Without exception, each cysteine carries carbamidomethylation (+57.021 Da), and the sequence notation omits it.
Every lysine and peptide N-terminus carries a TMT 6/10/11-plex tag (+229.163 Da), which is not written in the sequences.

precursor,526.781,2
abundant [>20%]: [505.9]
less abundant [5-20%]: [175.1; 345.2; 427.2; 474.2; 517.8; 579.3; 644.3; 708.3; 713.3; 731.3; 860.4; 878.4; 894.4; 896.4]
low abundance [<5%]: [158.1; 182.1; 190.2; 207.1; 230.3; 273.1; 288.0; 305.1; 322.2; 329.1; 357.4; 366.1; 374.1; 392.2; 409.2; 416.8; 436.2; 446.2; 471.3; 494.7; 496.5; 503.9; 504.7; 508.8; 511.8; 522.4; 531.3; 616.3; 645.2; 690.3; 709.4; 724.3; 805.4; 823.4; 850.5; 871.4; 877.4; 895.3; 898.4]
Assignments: 175.1 -> y1 +R, 322.2 -> y2 +F, 409.2 -> y3 +S, 579.3 -> y5 +GI, 708.3 -> y6 +E, 345.2 -> b1 +D, 474.2 -> b2 +E, 531.3 -> b3 +G, 644.3 -> b4 +I, 731.3 -> b5 +S, 878.4 -> b6 +F, 305.1 -> y2-NH3, 392.2 -> y3-NH3, 713.3 -> b5-H2O, 860.4 -> b6-H2O, 616.3 -> a4, 850.5 -> a6, 517.8 -> parent-H2O²⁺, 645.2 -> b4+i, 709.4 -> y6+i
What it could be:
* DEGISFR (prob. 99%)
Chemical formula: C43[13C]4H74N11[15N]O15; Monoisotopic mass: 1051.5501 Da; Matched intensity: 45%; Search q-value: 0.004; Termini: one end was not made by the enzyme; Order not fixed by the main ion series: none

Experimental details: The sample under study is from Rattus norvegicus. The sample: strain: Han Wistar (RjHan:WI); time: 12 weeks on diet; diet: CDAA and CSAA animals mixed in one TMT plex. The digest was prepared with trypsin. How were the spectra acquired? On Orbitrap Fusion Lumos, using CID. Low-resolution MS/MS; allow 0.5 m/z on fragment masses.